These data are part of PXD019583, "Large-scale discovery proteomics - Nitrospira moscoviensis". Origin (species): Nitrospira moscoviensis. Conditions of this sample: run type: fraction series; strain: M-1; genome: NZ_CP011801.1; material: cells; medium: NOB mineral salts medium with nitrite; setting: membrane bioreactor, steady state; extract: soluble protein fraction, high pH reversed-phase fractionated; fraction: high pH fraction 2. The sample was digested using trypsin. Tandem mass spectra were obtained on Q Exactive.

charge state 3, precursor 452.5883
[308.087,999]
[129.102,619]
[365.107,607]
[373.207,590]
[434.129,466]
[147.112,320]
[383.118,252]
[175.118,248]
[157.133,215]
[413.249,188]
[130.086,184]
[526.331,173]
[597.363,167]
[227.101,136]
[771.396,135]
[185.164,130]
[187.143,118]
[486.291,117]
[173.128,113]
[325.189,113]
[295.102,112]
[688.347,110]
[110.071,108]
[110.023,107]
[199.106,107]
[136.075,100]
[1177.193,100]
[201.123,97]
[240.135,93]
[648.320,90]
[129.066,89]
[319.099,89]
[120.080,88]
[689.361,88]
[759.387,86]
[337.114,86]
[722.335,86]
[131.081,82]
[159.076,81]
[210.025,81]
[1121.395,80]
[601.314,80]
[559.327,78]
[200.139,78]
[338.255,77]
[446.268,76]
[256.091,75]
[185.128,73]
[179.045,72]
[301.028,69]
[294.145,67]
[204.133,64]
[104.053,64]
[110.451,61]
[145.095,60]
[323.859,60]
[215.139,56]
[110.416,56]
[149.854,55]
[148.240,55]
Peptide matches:
  KQGVLAASDLPEK: almost certain
Modifications: none | Elemental formula: C59H102N16O20 | Calculated monoisotopic mass: 1354.7456 Da | Cleavages seen: 8 of 12 | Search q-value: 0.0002 | Source protein: Acetoacetate metabolism regulatory protein AtoC (atoC, A0A0K2GCK2) | Position in protein: 376-388
Matched peaks:
[308.087,999] "unknown"
[129.102,619] "y1-H2O"
[365.107,607] "unknown"
[373.207,590] "y3"
[434.129,466] "unknown"
[147.112,320] "y1"
[383.118,252] "unknown"
[175.118,248] "unknown"
[157.133,215] "unknown"
[413.249,188] "b4"
[130.086,184] "y1-NH3"
[526.331,173] "b5"
[597.363,167] "b6"
[227.101,136] "unknown"
[771.396,135] "unknown"
[185.164,130] "unknown"
[187.143,118] "unknown"
[486.291,117] "y4"
[173.128,113] "unknown"
[325.189,113] "unknown"
[295.102,112] "unknown"
[688.347,110] "y6"
[110.071,108] "unknown"
[110.023,107] "unknown"
[199.106,107] "unknown"
[136.075,100] "unknown"
[1177.193,100] "unknown"
[201.123,97] "unknown"
[240.135,93] "b2-NH3"
[648.320,90] "unknown"
[129.066,89] "unknown"
[319.099,89] "unknown"
[120.080,88] "b2-H2O^2"
[689.361,88] "unknown"
[759.387,86] "y7"
[337.114,86] "unknown"
[722.335,86] "unknown"
[131.081,82] "unknown"
[159.076,81] "unknown"
[210.025,81] "unknown"
[1121.395,80] "unknown"
[601.314,80] "y5"
[559.327,78] "unknown"
[200.139,78] "unknown"
[338.255,77] "unknown"
[446.268,76] "unknown"
[256.091,75] "unknown"
[185.128,73] "unknown"
[179.045,72] "unknown"
[301.028,69] "unknown"
[294.145,67] "unknown"
[204.133,64] "unknown"
[104.053,64] "unknown"
[110.451,61] "unknown"
[145.095,60] "unknown"
[323.859,60] "unknown"
[215.139,56] "unknown"
[110.416,56] "unknown"
[149.854,55] "unknown"
[148.240,55] "unknown"